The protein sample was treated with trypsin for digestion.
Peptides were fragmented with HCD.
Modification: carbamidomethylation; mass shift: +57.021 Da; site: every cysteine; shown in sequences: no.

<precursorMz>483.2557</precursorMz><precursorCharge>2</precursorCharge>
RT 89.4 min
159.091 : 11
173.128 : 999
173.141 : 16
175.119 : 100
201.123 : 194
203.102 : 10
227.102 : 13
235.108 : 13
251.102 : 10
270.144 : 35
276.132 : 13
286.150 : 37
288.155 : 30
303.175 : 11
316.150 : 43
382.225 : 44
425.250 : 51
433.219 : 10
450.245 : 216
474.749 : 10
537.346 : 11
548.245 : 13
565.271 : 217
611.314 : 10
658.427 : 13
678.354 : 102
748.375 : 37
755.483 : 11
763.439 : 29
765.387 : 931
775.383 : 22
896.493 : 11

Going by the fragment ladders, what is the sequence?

The uncharged mass of the precursor at m/z 483.2557 (2+) is 964.497 Da.

y ladder, starting at 19.018 for water plus a proton, read from the C-terminus:
y1 175.119: +156.101 = R
y2 303.175: +128.056 = Q
y3 450.245: +147.070 = F
y4 565.271: +115.026 = D
y5 678.354: +113.083 = L/I
y6 765.387: +87.033 = S
Delta (MH+ - last y): 200.12 = a gap that may be L/I + S, or T + V (this step gives no order)

b series, reading in from the N-terminus, initial value a proton (1.007):
b2 201.123: +200.116 = a gap that may be L/I + S, or T + V (this step gives no order)
b3 288.155: +87.032 = S

Putting the steps together: <gap 200.116>SLDFQR. This is not a full sequence. Each L may be isoleucine.

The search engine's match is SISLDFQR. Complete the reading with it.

- SI: calculated 200.116, observed 200.116
Calculated mass 964.498 Da; observed 964.497 Da.

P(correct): 0.99
Assigned peaks:
173.128	a2
765.387	y6
565.271	y4
450.245	y3
201.123	b2
678.354	y5
175.119	y1
316.150	int(SLD)
286.150	y2-NH3
270.144	b3-H2O
288.155	b3
548.245	y4-NH3
276.132	int(FQ)
303.175	y2
433.219	y3-NH3